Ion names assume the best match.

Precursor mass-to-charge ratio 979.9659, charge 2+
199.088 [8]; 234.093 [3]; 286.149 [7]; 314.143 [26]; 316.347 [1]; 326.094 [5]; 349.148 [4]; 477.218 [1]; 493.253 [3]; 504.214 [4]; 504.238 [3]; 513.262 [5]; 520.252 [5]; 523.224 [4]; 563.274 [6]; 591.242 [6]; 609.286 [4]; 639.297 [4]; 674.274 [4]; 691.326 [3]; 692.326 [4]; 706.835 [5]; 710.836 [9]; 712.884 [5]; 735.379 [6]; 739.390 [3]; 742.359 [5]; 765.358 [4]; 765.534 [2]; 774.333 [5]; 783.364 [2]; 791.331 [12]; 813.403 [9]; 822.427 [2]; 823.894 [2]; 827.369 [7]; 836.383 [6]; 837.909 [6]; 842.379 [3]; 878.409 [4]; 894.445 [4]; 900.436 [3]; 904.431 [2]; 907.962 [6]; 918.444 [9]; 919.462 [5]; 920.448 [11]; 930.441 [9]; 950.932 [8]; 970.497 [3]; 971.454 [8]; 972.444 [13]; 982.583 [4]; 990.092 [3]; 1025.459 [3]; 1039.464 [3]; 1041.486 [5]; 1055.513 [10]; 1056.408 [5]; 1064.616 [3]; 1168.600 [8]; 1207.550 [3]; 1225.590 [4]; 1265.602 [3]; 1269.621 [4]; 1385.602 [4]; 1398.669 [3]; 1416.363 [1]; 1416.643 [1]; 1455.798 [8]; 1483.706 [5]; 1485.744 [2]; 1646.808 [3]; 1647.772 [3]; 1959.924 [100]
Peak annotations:
563.274 → y5
691.326 → y6
918.444 → y8
1055.513 → y9
1168.600 → y10
477.218 → b3
791.331 → b6
904.431 → b7
1041.486 → b8
900.436 → y8-H2O
783.364 → b13-NH3 2+
286.149 → a2
971.454 → precursor-NH3 2+
Suggested sequence: (+26.02)-TWYANEIHNLQDAETK
Confidence: low, 40%
Not ruled out: none found
Observed mass: 1957.917 Da

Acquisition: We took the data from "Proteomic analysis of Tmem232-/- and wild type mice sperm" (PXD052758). Biological source: Mus musculus. Proteins were subjected to digestion with trypsin. For these measurements the instrument was timsTOF Pro. These are deconvoluted peaks, so an ion of higher charge, the precursor included, can appear at its 1+ m/z.